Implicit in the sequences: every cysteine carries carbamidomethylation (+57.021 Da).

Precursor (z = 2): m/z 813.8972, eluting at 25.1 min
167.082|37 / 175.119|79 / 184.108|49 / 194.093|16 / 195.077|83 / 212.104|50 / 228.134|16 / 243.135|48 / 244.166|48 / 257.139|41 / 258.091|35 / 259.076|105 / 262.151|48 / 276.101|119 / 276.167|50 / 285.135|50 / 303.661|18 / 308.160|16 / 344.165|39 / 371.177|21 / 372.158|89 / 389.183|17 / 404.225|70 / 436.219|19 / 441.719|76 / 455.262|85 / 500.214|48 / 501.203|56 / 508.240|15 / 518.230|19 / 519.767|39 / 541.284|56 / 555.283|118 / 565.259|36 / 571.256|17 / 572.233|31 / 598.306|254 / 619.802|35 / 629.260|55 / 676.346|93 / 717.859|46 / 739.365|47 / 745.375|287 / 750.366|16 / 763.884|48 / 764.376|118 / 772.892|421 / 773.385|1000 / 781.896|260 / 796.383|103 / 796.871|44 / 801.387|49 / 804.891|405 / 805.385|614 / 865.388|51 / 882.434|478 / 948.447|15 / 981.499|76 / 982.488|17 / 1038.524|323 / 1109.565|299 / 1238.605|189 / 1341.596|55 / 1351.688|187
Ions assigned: 175.119 y1 +R; 276.167 y2 +T; 404.225 y3 +Q; 541.284 y4 +H; 598.306 y5 +G; 745.375 y6 +F; 882.434 y7 +H; 441.719 y7++; 981.499 y8 +V; 1038.524 y9 +G; 519.767 y9++; 1109.565 y10 +A; 555.283 y10++; 1238.605 y11 +E; 619.802 y11++; 1351.688 y12 +L; 676.346 y12++; 276.101 b2 +QM[Oxidation]; 389.183 b3 +L; 518.230 b4 +E; 212.104 b2-CH4SO; 258.091 b2-H2O; 259.076 b2-NH3; 371.177 b3-H2O; 372.158 b3-NH3; 500.214 b4-H2O; 501.203 b4-NH3; 571.256 b5-H2O; 572.233 b5-NH3; 629.260 b6-NH3; 865.388 b8-NH3; 781.896 p-CH4SO++; 804.891 p-H2O++; 805.385 p-NH3++; 228.134 int(AGV); 243.135 int(LE); 257.139 int(HF-CO); 285.135 int(HF)
Candidate sequences:
#1 QM[Oxidation]LEAGVHFGHQTR - confident
Theoretical neutral mass: 1625.7733 Da
Error: +4.0 ppm
Intensity explained: 66%
Backbone bonds with an ion: 12 of 13
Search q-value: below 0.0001

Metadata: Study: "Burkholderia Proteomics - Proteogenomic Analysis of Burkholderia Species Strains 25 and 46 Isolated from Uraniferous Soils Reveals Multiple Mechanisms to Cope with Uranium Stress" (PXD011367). Organism(s): Burkholderia sp. H5.7(2011). The sample: strain: SRS-46; genome: SAMN08567954; material: cells; treatment: untreated (no uranium); dose: 0 µM uranium; time: 1 day; medium: 4 M medium with 0.04% yeast extract. Proteolysis: trypsin. The measurements were made on Q Exactive.